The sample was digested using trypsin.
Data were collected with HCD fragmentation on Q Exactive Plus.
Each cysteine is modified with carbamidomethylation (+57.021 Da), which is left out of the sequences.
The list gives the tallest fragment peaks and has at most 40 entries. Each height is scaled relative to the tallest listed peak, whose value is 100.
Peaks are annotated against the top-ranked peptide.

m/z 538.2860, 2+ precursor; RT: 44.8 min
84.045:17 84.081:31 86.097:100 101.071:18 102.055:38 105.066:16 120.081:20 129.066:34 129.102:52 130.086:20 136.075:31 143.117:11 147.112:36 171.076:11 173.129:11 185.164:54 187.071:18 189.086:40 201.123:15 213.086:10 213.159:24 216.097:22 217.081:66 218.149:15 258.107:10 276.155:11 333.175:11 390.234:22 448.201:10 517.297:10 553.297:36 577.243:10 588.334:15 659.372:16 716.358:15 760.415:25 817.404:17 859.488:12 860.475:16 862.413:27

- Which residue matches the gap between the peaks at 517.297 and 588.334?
  Difference 71.037, in line with alanine (A) (residue mass 71.037).

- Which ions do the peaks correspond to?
  y_1 +K (147.112), y_2 +A (218.149), y_3 +D (333.175), y_5 +AL (517.297), y_6 +A (588.334), y_7 +A (659.372), y_8 +T (760.415), y_9 +V (859.488), b_2 +SE (217.081), y_1-H2O (129.102), y_1-NH3 (130.086), y_2-NH3 (201.123), a_2 (189.086), imm E-H2O (84.045), imm K-NH3 (84.081), imm L/I (86.097), imm E (102.055)

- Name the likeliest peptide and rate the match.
  SEVTAAALDAK - 0.99